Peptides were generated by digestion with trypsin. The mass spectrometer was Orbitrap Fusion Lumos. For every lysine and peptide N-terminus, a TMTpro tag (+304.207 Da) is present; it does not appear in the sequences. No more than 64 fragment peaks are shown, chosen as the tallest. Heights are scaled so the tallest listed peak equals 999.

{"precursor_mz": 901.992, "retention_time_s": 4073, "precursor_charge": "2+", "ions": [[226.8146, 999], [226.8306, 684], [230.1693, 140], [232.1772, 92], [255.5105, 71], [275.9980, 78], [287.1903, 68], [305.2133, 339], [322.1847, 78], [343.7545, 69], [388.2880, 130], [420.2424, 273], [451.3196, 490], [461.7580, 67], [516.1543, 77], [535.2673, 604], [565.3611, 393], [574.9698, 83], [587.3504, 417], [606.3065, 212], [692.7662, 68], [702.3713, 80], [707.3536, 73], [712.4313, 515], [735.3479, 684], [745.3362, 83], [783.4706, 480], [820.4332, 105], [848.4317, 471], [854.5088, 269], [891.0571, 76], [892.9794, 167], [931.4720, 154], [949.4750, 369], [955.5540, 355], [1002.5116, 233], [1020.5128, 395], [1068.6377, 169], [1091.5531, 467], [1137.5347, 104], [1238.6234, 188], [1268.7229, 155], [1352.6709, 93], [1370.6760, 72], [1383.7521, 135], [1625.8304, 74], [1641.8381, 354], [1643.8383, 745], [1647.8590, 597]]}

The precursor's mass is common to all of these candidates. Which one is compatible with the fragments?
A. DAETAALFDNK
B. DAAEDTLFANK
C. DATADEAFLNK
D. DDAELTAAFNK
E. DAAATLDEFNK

Answer: D
b and y ions matched: 6 for A, 8 for B, 6 for C, 19 for D and 8 for E.

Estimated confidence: almost certain, 99%
Peak annotations: 305.2133: tag ion | 420.2424: b1 | 451.3196: y1 | 535.2673: b2 | 565.3611: y2 | 606.3065: b3 | 707.3536: a4 | 712.4313: y3 | 735.3479: b4 | 783.4706: y4 | 820.4332: a5 | 848.4317: b5 | 854.5088: y5 | 892.9794: precursor-H2O²⁺ | 931.4720: b6-H2O | 949.4750: b6 | 955.5540: y6 | 1002.5116: b7-H2O | 1020.5128: b7 | 1068.6377: y7 | 1091.5531: b8 | 1238.6234: b9 | 1268.7229: y9 | 1352.6709: b10 | 1383.7521: y10